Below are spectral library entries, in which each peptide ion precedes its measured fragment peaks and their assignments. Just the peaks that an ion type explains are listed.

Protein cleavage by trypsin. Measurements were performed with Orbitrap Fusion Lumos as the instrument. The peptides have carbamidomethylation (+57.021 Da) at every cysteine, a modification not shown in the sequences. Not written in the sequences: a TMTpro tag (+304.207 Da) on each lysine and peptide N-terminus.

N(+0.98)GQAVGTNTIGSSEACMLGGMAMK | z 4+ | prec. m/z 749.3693
Masse 216.097, Int. 61 = int. TN; Masse 232.075, Int. 42 = int. AC; Masse 305.214, Int. 92 = tag ion
Masse 374.166, Int. 62 = int. GTNT; Masse 420.240, Int. 64 = b1; Masse 451.320, Int. 1000 = y1
Masse 582.360, Int. 740 = y2; Masse 605.320, Int. 302 = b3; Masse 653.397, Int. 608 = y3
Masse 676.358, Int. 713 = b4; Masse 747.432, Int. 75 = a5; Masse 775.426, Int. 628 = b5
Masse 784.434, Int. 95 = y4; Masse 832.448, Int. 233 = b6; Masse 841.459, Int. 168 = y5
Masse 898.479, Int. 492 = y6; Masse 933.494, Int. 192 = b7; Masse 1011.563, Int. 151 = y7
Masse 1047.539, Int. 91 = b8; Masse 1130.576, Int. 93 = b9-H2O; Masse 1142.608, Int. 67 = y8
Masse 1148.584, Int. 99 = b9; Masse 1261.666, Int. 60 = b10
Certainty: fairly confident